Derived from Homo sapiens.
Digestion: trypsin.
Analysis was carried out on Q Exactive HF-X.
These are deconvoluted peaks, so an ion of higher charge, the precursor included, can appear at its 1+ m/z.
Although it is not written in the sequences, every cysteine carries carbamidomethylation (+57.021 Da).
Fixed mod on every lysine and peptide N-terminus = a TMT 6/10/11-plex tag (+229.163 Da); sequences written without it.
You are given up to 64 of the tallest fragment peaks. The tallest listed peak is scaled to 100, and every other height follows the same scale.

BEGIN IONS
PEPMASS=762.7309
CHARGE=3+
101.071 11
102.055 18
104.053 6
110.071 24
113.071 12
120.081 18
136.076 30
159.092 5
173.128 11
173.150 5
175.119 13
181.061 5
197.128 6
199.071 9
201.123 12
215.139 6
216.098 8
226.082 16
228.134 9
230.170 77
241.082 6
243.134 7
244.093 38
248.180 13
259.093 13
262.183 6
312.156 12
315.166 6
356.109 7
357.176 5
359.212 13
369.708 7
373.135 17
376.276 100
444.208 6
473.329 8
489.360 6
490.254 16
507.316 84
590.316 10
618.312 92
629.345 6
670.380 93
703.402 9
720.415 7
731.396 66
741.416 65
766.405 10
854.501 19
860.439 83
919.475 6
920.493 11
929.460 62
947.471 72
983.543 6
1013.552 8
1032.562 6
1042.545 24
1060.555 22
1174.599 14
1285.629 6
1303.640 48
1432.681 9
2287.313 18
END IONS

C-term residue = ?
Lysine (K).

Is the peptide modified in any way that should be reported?
None to report.

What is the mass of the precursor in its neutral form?
The calculation (m/z − 1.00728) × 3 returns 2285.171 Da.

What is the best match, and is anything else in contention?
1. EMQIESLNEELAYMK	99%

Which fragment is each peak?
101.071: Q immonium, 102.055: E immonium, 104.053: M immonium, 136.076: Y immonium, 173.128: int SL-CO, 201.123: int SL, 215.139: int IE-CO, 216.098: int NE-CO, 226.082: int NE-H2O, 228.134: int LN, 230.170: intact tag, 241.082: int EE-H2O, 243.134: int IE, 244.093: int NE, 259.093: int EE, 315.166: int SLN, 357.176: int LNE, 359.212: b1, 373.135: int NEE, 376.276: y1, 444.208: int ESLN, 490.254: b2, 507.316: y2, 590.316: a3, 618.312: b3, 670.380: y3, 703.402: a4, 731.396: b4, 741.416: y4, 854.501: y5, 860.439: b5, 919.475: a6, 929.460: b6-H2O, 947.471: b6, 983.543: y6, 1032.562: a7, 1042.545: b7-H2O, 1060.555: b7, 1174.599: b8, 1285.629: b9-H2O, 1303.640: b9, 1432.681: b10

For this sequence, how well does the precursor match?
The expected m/z is 762.7302, making the error +0.9 ppm.

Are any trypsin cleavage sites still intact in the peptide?
No missed cleavages.